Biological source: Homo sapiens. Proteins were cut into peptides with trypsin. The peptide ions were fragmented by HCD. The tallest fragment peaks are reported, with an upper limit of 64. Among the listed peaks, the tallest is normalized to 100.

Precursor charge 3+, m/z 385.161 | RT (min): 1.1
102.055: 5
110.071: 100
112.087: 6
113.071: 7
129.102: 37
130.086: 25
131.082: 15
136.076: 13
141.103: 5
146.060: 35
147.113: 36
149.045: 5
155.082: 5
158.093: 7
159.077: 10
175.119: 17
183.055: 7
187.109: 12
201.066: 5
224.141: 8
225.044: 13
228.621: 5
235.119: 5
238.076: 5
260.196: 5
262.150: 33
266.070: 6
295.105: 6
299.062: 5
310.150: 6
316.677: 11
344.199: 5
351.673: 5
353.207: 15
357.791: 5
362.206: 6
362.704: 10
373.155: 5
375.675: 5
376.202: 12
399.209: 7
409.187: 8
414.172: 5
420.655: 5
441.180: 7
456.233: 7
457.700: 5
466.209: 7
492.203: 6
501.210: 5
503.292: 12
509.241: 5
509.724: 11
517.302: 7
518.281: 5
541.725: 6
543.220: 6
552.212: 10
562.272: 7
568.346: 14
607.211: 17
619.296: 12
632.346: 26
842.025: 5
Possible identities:
- ASNDM(ox)YH(cam)SR [probable]
Modifications: oxidation on M5 and carbamidomethylation on H7
Molecular formula: C45H68N16O18S
Calculated monoisotopic mass: 1152.4618 Da
Cleavages seen: 7 of 8
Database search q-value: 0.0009
Fragment annotation: {"imm H": 110.071, "y2": 262.150, "y1": 175.119, "a2": 131.082, "imm Y": 136.076, "y4": 619.296, "y8-CH4SO++": 509.724, "b2": 159.077, "y6++": 441.180, "y3": 456.233, "y1-NH3": 158.093, "y4++": 310.150, "y8++": 541.725, "imm R-NH3": 112.087, "y3++": 228.621}